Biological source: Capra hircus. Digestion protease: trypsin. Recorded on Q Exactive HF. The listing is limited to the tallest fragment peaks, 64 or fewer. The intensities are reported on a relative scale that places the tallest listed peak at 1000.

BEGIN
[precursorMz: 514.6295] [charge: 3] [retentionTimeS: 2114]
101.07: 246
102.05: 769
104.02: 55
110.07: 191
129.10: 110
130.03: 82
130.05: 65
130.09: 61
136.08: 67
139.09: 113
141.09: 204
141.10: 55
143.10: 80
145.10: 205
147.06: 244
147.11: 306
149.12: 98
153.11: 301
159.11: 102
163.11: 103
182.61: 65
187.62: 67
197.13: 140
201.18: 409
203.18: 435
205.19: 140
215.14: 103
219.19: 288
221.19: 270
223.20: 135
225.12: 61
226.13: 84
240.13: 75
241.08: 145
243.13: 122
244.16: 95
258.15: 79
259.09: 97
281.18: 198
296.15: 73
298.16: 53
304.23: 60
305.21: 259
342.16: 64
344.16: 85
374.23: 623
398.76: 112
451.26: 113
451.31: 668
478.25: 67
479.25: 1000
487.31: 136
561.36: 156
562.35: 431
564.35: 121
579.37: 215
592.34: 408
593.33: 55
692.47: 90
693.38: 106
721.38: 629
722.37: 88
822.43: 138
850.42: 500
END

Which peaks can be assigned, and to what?
451.31 is y1 +K[iTRAQ8plex], 579.37 is y2 +Q, 479.25 is b1 +[iTRAQ8plex]-C[Propionamide], 592.34 is b2 +L, 721.38 is b3 +E, 850.42 is b4 +E, 561.36 is y2-H2O, 562.35 is y2-NH3, 451.26 is a1, 564.35 is a2, 693.38 is a3, 822.43 is a4, 101.07 is imm(Q), 102.05 is imm(E), 305.21 is tag ion

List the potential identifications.
[iTRAQ8plex]-C[Propionamide]LEELQK[iTRAQ8plex] - probable